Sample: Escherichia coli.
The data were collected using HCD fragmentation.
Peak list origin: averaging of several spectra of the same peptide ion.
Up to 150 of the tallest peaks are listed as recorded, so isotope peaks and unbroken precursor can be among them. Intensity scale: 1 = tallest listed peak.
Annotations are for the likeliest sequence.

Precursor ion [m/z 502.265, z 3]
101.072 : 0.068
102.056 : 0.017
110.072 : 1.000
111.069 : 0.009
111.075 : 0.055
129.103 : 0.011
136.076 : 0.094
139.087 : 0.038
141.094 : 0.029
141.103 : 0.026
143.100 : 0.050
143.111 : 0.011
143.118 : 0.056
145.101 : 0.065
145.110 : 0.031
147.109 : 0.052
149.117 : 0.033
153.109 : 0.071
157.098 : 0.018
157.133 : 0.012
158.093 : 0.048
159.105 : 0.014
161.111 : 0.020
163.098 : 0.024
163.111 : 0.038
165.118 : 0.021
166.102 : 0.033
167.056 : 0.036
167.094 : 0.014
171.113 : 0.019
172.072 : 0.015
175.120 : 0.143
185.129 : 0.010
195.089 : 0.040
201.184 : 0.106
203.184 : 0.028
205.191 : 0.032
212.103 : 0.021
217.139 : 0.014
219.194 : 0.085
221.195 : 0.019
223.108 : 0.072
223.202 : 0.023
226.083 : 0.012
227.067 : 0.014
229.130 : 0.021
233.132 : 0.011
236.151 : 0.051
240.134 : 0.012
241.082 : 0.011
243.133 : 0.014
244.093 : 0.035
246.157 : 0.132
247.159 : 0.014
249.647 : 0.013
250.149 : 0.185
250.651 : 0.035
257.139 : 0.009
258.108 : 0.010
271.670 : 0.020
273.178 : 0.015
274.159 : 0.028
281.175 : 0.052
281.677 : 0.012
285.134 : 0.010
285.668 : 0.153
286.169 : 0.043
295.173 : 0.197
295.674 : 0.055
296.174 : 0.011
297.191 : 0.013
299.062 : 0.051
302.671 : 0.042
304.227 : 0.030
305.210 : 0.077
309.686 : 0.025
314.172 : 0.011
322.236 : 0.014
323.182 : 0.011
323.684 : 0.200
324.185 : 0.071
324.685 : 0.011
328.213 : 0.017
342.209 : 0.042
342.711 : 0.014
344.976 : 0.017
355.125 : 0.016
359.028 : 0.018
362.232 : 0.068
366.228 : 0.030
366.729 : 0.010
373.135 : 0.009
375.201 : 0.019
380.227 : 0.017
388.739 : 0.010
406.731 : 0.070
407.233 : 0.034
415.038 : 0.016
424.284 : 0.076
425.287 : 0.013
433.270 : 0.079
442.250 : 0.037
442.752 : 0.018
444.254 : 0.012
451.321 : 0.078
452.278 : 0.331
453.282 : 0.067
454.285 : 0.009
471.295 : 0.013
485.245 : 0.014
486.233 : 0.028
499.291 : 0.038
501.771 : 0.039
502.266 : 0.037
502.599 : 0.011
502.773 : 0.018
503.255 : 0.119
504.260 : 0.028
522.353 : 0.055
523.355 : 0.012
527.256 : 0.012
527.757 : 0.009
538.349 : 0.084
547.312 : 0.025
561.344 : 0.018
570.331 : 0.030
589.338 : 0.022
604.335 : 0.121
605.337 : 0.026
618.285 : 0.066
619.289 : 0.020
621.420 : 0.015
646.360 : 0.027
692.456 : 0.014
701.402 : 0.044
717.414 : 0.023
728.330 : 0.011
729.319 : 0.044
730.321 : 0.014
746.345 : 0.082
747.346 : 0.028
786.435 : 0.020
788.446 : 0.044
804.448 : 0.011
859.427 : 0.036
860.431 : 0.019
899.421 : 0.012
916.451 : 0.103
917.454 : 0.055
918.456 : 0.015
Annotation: 175.120 y1, 246.157 y2, 375.201 y3, 618.285 y5, 746.345 y6, 859.427 y7, 916.451 y8, 527.256 y9²⁺, 452.278 b1, 589.338 b2, 295.173 b2²⁺, 646.360 b3, 323.684 b3²⁺, 380.227 b4²⁺, 444.254 b5²⁺, 158.093 y1-NH3, 229.130 y2-NH3, 485.245 y4-H2O, 486.233 y4-NH3, 728.330 y6-H2O, 729.319 y6-NH3, 899.421 y8-NH3, 424.284 a1, 561.344 a2, 502.266 prec³⁺, 143.118 int GL-CO, 167.094 int HG-CO, 171.113 int GL, 195.089 int HG, 244.093 int QD, 258.108 int QE, 355.125 int DQE-H2O, 373.135 int DQE, 101.072 imm. Q, 102.056 imm. E, 110.072 imm. H, 305.210 intact tag, 111.075 imm. H isotope, 247.159 y2 isotope, 295.674 b2²⁺ isotope, 296.174 b2²⁺ 2nd isotope, 324.185 b3²⁺ isotope, 324.685 b3²⁺ 2nd isotope, 425.287 a1 isotope, 453.282 b1 isotope, 454.285 b1 2nd isotope, 502.599 prec³⁺ isotope, 527.757 y9²⁺ isotope, 619.289 y5 isotope, 730.321 y6-NH3 isotope, 747.346 y6 isotope, 860.431 y7 isotope, 917.454 y8 isotope, 918.456 y8 2nd isotope
Candidates, best first:
1. [iTRAQ8plex]-FHGLQDQEAR (confidence 99%)
PTMs: an iTRAQ 8-plex tag on the N-terminus
Calculated mass: 1503.7737 Da
Intensity explained: 51%
Protein: Lysine--tRNA ligase (lysS, P0A8N3)
Protein positions: 157-166
Protein's organism: Escherichia coli
Residues whose order the peaks leave open: D6-Q7